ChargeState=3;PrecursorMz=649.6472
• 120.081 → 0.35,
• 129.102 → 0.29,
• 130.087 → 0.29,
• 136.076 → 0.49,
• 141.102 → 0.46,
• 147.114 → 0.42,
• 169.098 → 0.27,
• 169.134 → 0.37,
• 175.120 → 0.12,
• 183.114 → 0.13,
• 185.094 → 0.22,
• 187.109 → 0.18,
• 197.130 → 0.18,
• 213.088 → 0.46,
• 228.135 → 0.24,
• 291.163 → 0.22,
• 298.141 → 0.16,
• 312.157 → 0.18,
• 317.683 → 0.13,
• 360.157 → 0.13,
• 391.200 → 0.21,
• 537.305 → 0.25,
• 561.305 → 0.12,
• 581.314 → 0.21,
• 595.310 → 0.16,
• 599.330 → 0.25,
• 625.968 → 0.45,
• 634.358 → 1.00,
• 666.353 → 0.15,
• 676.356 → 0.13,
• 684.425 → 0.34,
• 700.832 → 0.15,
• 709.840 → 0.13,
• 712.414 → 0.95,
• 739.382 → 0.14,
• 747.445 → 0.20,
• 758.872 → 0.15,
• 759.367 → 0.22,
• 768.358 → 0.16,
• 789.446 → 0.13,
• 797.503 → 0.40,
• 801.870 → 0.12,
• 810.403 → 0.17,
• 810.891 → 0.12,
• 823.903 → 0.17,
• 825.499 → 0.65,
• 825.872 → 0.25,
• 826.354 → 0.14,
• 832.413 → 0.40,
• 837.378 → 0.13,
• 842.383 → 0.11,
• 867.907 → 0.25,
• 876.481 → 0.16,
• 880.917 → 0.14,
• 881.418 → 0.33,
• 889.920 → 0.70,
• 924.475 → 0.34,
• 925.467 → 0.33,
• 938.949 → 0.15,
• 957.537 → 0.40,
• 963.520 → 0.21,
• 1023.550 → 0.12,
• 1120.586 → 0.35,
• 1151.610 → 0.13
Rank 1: APDFVESNTIFNLNTVK and a calcium ion in place of two protons (+37.947 Da), position not fixed by the fragments
Probability: 25%
Alternatives: anything else (75%)
Observed mass: 1945.920 Da
Peak identities: 889.920 (y15 2+); 141.102 (a2); 625.968 (y16 3+); 147.114 (y1); 832.413 (y14 2+); 120.081 (imm(F)); 881.418 (y15-NH3 2+); 129.102 (y1-H2O); 130.087 (y1-NH3); 169.098 (b2); 759.367 (y13 2+ iso1); 823.903 (y14-NH3 2+); 700.832 (y12-NH3 2+); 758.872 (y13 2+); 880.917 (y15-H2O 2+); 360.157 (internal PDF)

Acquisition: The sample material stems from Saccharomyces cerevisiae. The protease here was trypsin. The fragments were produced by HCD.